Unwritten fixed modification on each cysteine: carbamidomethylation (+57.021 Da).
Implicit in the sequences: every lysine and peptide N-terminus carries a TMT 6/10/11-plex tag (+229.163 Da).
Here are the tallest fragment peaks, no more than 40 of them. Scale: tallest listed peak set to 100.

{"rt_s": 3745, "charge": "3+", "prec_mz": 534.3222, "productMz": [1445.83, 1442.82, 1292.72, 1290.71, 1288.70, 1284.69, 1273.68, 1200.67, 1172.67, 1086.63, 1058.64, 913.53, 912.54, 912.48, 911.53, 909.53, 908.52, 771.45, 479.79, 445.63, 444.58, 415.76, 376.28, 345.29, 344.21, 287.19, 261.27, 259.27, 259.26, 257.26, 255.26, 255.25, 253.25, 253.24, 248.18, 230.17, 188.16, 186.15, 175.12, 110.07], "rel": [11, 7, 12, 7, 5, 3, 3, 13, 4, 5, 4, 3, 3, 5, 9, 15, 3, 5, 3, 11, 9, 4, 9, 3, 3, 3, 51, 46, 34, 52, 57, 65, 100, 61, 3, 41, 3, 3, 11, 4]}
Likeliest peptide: NKEQQNLIR
Match probability: 0.90
PTMs: only the fixed ones
Molecular formula: C63[13C]8H123N19[15N]2O20
Monoisotopic mass: 1599.9462 Da
Error: -0.9 ppm
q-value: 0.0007
Stretches of unproven order: K2-E3
Annotated peaks: 175.12 is y1+; 230.17 is intact tag; 344.21 is b1+; 415.76 is b3++; 479.79 is b4++; 771.45 is y6+; 1058.64 is a5+; 1086.63 is b5+; 1172.67 is a6+; 1200.67 is b6+

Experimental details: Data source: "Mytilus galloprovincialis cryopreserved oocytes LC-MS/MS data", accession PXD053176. Sample species: Mytilus galloprovincialis. Digestion of the proteins employed trypsin. Acquisition was done on LTQ Orbitrap Elite.